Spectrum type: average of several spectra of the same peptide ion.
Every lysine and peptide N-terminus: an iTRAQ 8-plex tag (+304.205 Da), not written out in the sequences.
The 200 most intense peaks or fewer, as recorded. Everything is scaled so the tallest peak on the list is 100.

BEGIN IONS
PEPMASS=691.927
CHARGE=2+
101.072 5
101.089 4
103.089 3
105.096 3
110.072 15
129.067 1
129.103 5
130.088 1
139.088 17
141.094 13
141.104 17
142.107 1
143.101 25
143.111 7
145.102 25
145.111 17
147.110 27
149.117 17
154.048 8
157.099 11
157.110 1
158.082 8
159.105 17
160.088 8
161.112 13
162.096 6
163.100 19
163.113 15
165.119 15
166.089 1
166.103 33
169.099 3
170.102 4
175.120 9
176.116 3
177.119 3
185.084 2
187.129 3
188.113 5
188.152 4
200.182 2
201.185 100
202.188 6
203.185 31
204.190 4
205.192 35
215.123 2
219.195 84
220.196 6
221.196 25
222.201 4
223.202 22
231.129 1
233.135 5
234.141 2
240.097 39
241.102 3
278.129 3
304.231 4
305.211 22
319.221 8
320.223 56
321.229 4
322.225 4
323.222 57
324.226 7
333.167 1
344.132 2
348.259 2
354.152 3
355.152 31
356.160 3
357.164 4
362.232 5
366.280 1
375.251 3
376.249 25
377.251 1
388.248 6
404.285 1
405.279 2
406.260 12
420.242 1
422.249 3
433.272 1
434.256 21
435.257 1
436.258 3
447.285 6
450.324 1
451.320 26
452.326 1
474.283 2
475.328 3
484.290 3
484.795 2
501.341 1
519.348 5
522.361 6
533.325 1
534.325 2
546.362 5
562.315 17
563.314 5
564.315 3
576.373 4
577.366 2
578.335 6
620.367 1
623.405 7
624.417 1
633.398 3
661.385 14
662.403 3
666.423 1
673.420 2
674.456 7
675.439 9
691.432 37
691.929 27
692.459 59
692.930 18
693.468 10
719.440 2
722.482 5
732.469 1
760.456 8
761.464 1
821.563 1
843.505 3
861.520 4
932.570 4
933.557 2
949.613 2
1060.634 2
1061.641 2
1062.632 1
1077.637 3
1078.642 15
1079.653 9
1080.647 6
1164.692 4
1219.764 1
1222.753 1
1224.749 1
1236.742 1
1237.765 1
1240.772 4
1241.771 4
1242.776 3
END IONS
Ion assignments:
- 451.320: y1 +K
- 522.361: y2 +A
- 623.405: y3 +T
- 722.482: y4 +V
- 821.563: y5 +V
- 949.613: y6 +Q
- 434.256: b1 +E
- 562.315: b2 +Q
- 661.385: b3 +V
- 760.456: b4 +V
- 861.520: b5 +T
- 932.570: b6 +A
- 843.505: b5-H2O
- 406.260: a1
- 534.325: a2
- 633.398: a3
- 732.469: a4
- 691.929: parent^2
- 101.072: Imm-Q
- 305.211: cleaved tag
- 435.257: b1+i
- 452.326: y1+i
- 563.314: b2+i
- 564.315: b2+2i
- 624.417: y3+i
- 761.464: b4+i
Best match: EQVVTAK
ID confidence: probable, 90%
PTMs: only the fixed ones | Molecular formula: C47[13C]14H107N15[15N]2O18 | Theoretical neutral mass: 1381.8390 Da | Share of listed intensity explained: 14% | Backbone bonds with an ion: 6 of 6 | From protein: Chromosome partition protein MukB (mukB, P22523) | Residues: 1108-1114 | Taxon: Escherichia coli

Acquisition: The sample originates from Escherichia coli. The technique used to fragment the peptides was HCD.